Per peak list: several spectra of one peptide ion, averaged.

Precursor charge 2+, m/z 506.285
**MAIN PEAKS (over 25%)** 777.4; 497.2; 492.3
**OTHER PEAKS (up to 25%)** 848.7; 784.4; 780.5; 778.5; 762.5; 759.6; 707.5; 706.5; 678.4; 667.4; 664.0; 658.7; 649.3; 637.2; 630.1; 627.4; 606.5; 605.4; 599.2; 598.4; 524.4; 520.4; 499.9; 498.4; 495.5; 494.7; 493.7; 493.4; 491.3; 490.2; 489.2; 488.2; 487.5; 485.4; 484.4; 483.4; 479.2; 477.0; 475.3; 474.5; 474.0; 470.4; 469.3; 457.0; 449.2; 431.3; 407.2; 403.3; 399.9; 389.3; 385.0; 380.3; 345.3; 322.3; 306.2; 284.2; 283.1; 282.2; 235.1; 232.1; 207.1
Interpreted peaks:
a2	207.1
y2	232.1
b2	235.1
b3	306.2
y3	345.3
y7++ or b4-H2O	389.3
b4	407.2
y4	492.3
y4 isotope	493.4
p-H2O++	497.2
b5	520.4
y5	605.4
y5 isotope	606.5
b6-H2O	649.3
b6	667.4
y6	706.5
y6 isotope	707.5
b7-H2O	762.5
y7	777.4
y7 isotope	778.5
b7	780.5
Best candidate: YAATLFLGR, 99%
Modified residues: none
Calculated monoisotopic mass: 1010.5549 Da
Species: Schizosaccharomyces pombe

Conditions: Sampled organism(s): Schizosaccharomyces pombe. Fragmentation by CID. Low-resolution MS/MS; allow 0.5 m/z on fragment masses.